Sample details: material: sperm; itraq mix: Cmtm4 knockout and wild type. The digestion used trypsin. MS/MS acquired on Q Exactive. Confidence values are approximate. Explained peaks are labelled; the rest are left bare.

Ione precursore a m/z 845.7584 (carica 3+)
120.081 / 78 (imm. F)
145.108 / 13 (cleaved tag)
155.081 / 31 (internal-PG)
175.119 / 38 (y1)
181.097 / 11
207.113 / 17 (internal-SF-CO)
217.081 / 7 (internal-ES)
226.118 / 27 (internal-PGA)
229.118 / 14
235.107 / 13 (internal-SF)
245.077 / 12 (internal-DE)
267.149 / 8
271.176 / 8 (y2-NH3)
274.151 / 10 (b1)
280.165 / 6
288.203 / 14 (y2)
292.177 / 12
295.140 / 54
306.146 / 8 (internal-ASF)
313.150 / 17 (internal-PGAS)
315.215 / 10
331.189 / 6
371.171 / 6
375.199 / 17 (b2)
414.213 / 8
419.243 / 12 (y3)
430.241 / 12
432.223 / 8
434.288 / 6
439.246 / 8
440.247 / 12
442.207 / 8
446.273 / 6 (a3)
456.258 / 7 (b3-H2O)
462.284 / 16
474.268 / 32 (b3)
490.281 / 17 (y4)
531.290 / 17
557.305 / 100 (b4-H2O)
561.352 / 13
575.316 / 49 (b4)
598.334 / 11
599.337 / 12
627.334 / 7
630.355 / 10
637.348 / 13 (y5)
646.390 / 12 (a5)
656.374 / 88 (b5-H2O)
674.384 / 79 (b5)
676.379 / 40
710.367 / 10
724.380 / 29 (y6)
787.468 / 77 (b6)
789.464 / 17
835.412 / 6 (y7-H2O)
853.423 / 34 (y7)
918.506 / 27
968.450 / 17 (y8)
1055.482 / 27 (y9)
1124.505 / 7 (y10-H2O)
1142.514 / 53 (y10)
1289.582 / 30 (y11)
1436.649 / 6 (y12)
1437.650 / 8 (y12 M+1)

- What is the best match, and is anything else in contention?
  * (itraq4)-ETVTVLPGASFFSSDESFAMIR 0.99